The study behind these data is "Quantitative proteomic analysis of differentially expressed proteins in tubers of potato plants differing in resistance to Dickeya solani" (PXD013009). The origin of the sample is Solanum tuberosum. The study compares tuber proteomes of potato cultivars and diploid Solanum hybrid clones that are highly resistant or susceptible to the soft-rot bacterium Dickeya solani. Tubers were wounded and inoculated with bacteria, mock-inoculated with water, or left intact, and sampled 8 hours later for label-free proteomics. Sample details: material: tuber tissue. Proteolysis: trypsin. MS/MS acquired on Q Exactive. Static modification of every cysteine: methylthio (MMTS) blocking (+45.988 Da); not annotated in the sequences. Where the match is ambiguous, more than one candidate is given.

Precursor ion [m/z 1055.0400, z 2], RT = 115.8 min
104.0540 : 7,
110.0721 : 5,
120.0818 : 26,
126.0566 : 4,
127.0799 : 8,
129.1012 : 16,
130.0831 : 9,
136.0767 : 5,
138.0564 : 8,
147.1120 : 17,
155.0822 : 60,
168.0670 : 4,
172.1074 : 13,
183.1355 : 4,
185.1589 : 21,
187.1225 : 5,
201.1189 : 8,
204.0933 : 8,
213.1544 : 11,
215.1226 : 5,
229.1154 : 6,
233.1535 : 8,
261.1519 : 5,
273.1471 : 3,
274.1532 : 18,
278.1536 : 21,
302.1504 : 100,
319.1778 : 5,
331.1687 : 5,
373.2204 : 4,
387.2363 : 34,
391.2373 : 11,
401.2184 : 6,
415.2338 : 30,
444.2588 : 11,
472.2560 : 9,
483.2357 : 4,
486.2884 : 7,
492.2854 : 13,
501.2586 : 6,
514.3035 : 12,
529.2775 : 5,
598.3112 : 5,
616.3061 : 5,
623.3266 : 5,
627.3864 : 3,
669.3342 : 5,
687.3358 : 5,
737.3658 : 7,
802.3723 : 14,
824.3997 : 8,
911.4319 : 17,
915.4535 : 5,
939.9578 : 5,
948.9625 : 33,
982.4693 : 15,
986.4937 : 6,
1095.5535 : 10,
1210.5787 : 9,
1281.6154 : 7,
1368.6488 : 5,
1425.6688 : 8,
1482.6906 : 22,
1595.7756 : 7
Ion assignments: 147.1120 y1; 278.1536 y2; 391.2373 y3; 492.2854 y4; 623.3266 y5; 737.3658 y6; 824.3997 y7; 911.4319 y8; 982.4693 y9; 1095.5535 y10; 1210.5787 y11; 1281.6154 y12; 1368.6488 y13; 1425.6688 y14; 1482.6906 y15; 1595.7756 y16; 948.9625 y19++; 514.3035 b5; 627.3864 b6; 129.1012 y1-H2O; 939.9578 y19-H2O++; 302.1504 int. PGF; 415.2338 int. LPGF; 472.2560 int. PGFLG; 529.2775 int. PGFLGG; 104.0540 Imm-M; 120.0818 Imm-F
Leading candidate: VLPGFLGGSADLASSNMTLMK (secure)
Modifications: none
Elemental formula: C92H153N23O29S2
Calculated monoisotopic mass: 2108.0646 Da
Precursor error: +0.4 ppm
Matched intensity: 56%